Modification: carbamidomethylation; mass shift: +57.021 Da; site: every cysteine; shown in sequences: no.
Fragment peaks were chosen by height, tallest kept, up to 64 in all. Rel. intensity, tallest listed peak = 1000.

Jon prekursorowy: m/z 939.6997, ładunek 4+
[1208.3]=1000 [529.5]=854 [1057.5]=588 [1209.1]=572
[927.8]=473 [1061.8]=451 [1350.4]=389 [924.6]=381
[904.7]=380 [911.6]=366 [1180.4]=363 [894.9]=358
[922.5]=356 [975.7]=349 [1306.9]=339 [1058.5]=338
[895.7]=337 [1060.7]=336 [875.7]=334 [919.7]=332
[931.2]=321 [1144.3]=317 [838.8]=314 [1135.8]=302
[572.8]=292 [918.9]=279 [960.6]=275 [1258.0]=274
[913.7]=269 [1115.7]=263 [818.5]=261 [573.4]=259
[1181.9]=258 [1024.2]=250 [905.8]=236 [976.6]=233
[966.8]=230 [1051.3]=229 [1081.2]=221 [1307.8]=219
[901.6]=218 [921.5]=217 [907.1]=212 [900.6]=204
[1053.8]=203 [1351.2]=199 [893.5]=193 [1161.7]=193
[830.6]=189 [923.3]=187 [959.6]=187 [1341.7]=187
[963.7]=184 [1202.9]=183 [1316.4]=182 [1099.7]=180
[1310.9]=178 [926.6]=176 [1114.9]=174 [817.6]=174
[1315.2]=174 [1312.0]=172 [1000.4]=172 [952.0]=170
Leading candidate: VIDSFDGTTSLNEVQSILSSQNLYSPGPCEPATTK
Probability: 60%
Other candidates: none in contention
Measured neutral mass: 3754.770 Da
Labelled peaks:
[1208.3]=1000 [?] [529.5]=854 [y(10)²⁺] [1057.5]=588 [y(10)] [1209.1]=572 [?]
[927.8]=473 [?] [1061.8]=451 [?] [1350.4]=389 [b(25)²⁺] [924.6]=381 [?]
[904.7]=380 [?] [911.6]=366 [?] [1180.4]=363 [?] [894.9]=358 [b(17)-H2O²⁺]
[922.5]=356 [?] [975.7]=349 [y(18)²⁺] [1306.9]=339 [b(24)²⁺] [1058.5]=338 [y(10) isotope]
[895.7]=337 [?] [1060.7]=336 [?] [875.7]=334 [y(16)²⁺] [919.7]=332 [?]
[931.2]=321 [?] [1144.3]=317 [y(11)] [838.8]=314 [?] [1135.8]=302 [?]
[572.8]=292 [y(11)²⁺] [918.9]=279 [y(17)²⁺] [960.6]=275 [b(18)²⁺ or y(9)] [1258.0]=274 [?]
[913.7]=269 [?] [1115.7]=263 [?] [818.5]=261 [?] [573.4]=259 [?]
[1181.9]=258 [?] [1024.2]=250 [?] [905.8]=236 [?] [976.6]=233 [?]
[966.8]=230 [?] [1051.3]=229 [?] [1081.2]=221 [?] [1307.8]=219 [?]
[901.6]=218 [?] [921.5]=217 [?] [907.1]=212 [?] [900.6]=204 [?]
[1053.8]=203 [?] [1351.2]=199 [?] [893.5]=193 [?] [1161.7]=193 [?]
[830.6]=189 [?] [923.3]=187 [?] [959.6]=187 [?] [1341.7]=187 [?]
[963.7]=184 [?] [1202.9]=183 [?] [1316.4]=182 [?] [1099.7]=180 [?]
[1310.9]=178 [y(24)²⁺] [926.6]=176 [?] [1114.9]=174 [?] [817.6]=174 [?]
[1315.2]=174 [?] [1312.0]=172 [?] [1000.4]=172 [?] [952.0]=170 [?]

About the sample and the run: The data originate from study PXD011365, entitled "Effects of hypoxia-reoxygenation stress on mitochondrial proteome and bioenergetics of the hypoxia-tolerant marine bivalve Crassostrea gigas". The specimen is from Magallana gigas. Experimental condition: material: gill mitochondria; extract: phosphoprotein-enriched mitochondrial proteins. Digestion: trypsin. The fragment scans are low resolution (about ±0.5 m/z).